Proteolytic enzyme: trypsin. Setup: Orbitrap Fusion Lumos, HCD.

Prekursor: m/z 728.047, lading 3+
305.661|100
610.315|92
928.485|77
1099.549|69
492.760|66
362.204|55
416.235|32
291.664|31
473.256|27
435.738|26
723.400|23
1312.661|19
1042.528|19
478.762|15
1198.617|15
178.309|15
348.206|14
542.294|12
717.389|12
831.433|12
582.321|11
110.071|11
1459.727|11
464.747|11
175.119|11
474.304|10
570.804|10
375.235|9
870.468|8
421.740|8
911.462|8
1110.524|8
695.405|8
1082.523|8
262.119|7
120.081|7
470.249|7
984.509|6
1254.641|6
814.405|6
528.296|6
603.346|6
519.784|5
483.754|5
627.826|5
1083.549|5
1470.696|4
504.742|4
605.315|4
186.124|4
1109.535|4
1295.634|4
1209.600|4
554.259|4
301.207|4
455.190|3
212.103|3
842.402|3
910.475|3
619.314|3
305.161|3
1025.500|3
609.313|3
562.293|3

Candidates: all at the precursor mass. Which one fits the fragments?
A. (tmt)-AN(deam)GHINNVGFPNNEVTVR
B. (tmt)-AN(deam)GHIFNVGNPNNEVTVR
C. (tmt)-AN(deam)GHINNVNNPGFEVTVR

Option B: (tmt)-AN(deam)GHIFNVGNPNNEVTVR.

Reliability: 0.99
Ion assignments: 110.071 is immonium H, 120.081 is immonium F, 175.119 is y(1), 212.103 is int(NP), 262.119 is int(FN), 301.207 is b(1), 305.661 is b(4)²⁺, 362.204 is b(5)²⁺, 375.235 is y(3), 416.235 is b(2), 435.738 is b(6)²⁺, 455.190 is int(PNNE), 464.747 is y(8)²⁺, 473.256 is b(3), 474.304 is y(4), 483.754 is b(7)-H2O²⁺, 492.760 is b(7)²⁺, 542.294 is b(8)²⁺, 554.259 is int(PNNEV), 562.293 is b(9)-NH3²⁺, 570.804 is b(9)²⁺, 582.321 is a(4), 603.346 is y(5), 610.315 is b(4), 619.314 is b(10)-NH3²⁺, 627.826 is b(10)²⁺, 695.405 is a(5), 717.389 is y(6), 723.400 is b(5), 814.405 is y(7)-NH3, 831.433 is y(7), 870.468 is b(6), 910.475 is y(8)-H2O, 911.462 is y(8)-NH3, 928.485 is y(8), 984.509 is b(7), 1025.500 is y(9)-NH3, 1042.528 is y(9), 1082.523 is y(10)-NH3, 1099.549 is y(10), 1198.617 is y(11), 1254.641 is b(10), 1295.634 is y(12)-NH3, 1312.661 is y(12), 1459.727 is y(13)